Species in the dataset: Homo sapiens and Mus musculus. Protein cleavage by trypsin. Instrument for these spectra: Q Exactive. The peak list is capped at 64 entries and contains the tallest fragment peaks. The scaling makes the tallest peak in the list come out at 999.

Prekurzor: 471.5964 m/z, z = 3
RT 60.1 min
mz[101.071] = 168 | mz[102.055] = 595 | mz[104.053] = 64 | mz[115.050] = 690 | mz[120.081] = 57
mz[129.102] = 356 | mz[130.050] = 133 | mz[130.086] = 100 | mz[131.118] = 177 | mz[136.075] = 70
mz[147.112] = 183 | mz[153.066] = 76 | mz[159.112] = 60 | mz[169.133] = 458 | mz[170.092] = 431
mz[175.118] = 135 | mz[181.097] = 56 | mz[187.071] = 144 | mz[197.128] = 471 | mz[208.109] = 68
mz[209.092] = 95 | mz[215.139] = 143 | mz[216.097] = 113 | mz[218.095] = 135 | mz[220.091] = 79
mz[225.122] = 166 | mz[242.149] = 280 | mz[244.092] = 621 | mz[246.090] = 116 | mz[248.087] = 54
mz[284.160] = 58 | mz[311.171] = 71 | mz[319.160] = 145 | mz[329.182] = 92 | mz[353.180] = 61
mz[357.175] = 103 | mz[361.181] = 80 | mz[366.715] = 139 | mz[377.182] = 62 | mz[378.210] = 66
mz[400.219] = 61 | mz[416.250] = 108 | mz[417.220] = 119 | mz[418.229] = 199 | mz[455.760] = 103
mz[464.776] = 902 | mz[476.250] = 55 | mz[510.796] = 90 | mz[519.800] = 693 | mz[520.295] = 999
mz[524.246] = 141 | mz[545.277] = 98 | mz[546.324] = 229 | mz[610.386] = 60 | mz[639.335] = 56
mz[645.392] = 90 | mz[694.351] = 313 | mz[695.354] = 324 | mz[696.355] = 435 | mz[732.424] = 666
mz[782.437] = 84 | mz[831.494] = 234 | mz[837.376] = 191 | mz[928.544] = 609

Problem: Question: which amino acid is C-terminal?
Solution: K (lysine).

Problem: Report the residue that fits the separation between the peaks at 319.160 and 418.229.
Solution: A difference of 99.069 is observed; it matches valine (V), residue mass 99.068.

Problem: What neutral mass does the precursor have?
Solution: (m/z − 1.00728) × 3 = 1411.767 Da.

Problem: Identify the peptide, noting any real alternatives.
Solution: GGEIQPVSVKVGDK, 99%

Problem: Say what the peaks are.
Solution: Q immonium 101.071, E immonium 102.055, b(2) 115.050, y(1)-18 129.102, y(1)-17 130.086, y(1) 147.112, PV-28 internal 169.133, GE internal 187.071, PV internal 197.128, a(3) 216.097, IQ internal 242.149, b(3) 244.092, PVS internal 284.160, y(3) 319.160, a(4) 329.182, b(4) 357.175, y(7)^2 366.715, y(4)-18 400.219, y(8)^2 416.250, y(4) 418.229, y(9)^2 464.776, y(10)-18^2 519.800, y(10)-17^2 520.295, y(5) 546.324, y(6) 645.392, y(7) 732.424, y(8) 831.494, y(9) 928.544